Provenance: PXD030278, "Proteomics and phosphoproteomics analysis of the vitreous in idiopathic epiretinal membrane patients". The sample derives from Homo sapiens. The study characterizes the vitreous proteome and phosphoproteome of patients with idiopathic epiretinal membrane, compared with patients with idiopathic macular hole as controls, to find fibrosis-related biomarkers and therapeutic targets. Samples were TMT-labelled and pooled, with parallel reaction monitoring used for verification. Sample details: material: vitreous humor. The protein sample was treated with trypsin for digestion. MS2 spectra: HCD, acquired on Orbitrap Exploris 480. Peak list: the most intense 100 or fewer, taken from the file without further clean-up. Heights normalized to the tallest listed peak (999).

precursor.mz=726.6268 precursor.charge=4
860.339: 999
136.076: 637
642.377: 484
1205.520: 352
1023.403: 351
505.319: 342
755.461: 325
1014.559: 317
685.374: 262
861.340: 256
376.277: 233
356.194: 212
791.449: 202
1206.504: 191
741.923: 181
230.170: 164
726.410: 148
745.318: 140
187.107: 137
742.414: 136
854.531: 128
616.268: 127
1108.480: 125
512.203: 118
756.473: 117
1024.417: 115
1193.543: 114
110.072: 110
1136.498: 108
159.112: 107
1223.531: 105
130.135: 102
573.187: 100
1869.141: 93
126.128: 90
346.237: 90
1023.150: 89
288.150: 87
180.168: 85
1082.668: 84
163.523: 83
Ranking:
  RMPC[Carbamidomethyl]AEDYLSVVLNQLC[Carbamidomethyl]VLHEK[TMT6plex] (confident)
Modified residues: carbamidomethylation on C4, carbamidomethylation on C17 and a TMT 6/10/11-plex tag on K22
Theoretical neutral mass: 2902.4706 Da
Bonds covered: 16 of 21
Protein's organism: Homo sapiens
Order not shown by the fragments: R1-M2, P3-A5, N14-L16
Ions assigned: 376.277 -> y1, 505.319 -> y2, 642.377 -> y3, 755.461 -> y4, 854.531 -> y5, 1014.559 -> y6, 685.374 -> y9 2+, 741.923 -> y10 2+, 791.449 -> y11 2+, 288.150 -> b2, 616.268 -> b5, 745.318 -> b6, 860.339 -> b7, 1023.403 -> b8, 512.203 -> b8 2+, 1136.498 -> b9, 1223.531 -> b10, 1205.520 -> b10-H2O, 1206.504 -> b10-NH3, 159.112 -> internal SV-CO, 187.107 -> internal SV, 356.194 -> internal LNQ, 110.072 -> immonium H, 136.076 -> immonium Y, 230.170 -> whole tag, 126.128 -> tag reporter, 130.135 -> tag reporter, 861.340 -> b7 isotope